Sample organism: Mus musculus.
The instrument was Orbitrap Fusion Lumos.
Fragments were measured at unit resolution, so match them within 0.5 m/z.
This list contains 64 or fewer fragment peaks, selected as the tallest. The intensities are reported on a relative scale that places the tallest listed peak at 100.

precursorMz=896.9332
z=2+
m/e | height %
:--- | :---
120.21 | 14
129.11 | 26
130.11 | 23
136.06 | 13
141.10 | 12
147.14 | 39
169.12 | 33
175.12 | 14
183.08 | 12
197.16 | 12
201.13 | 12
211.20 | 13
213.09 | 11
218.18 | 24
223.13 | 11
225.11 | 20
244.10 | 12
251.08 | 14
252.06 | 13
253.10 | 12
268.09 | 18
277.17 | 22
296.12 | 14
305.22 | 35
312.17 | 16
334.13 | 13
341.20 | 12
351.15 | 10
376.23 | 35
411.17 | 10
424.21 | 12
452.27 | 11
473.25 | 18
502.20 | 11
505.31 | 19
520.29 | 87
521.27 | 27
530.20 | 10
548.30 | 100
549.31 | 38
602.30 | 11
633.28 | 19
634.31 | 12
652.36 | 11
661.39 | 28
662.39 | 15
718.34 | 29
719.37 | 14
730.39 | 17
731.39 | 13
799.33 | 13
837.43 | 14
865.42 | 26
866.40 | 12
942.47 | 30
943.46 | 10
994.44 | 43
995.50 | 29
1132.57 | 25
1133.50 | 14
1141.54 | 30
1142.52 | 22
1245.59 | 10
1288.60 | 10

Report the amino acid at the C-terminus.
K, that is, lysine.

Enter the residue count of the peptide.
16 residues.

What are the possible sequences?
{"(-17.03)-QLADHLGFEFFEASAK": "99%"}

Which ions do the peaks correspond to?
b5 (548.30) | a5 (520.29) | b9 (994.44) | y1 (147.14) | b5 isotope (549.31) | y3 (305.22) | y4 (376.23) | b10 (1141.54) | b9 isotope (995.50) | b7 (718.34) | b6 (661.39) | y1-18 (129.11) | b8 (865.42) | y10 (1132.57) | y2 (218.18) | b10 isotope (1142.52) | b2 (225.11) | y5 (505.31) | a6 (633.28) | a3 (268.09) | b6 isotope (662.39) | b7 isotope (719.37) | Imm-F (120.21) | a8 (837.43) | y10 isotope (1133.50) | b3 (296.12) | y7 (799.33) | a2 (197.16) | b8 isotope (866.40) | y2-17 (201.13) | y6 (652.36) | y11 (1245.59) | b5-18 (530.20) | b4 (411.17) | b11 (1288.60)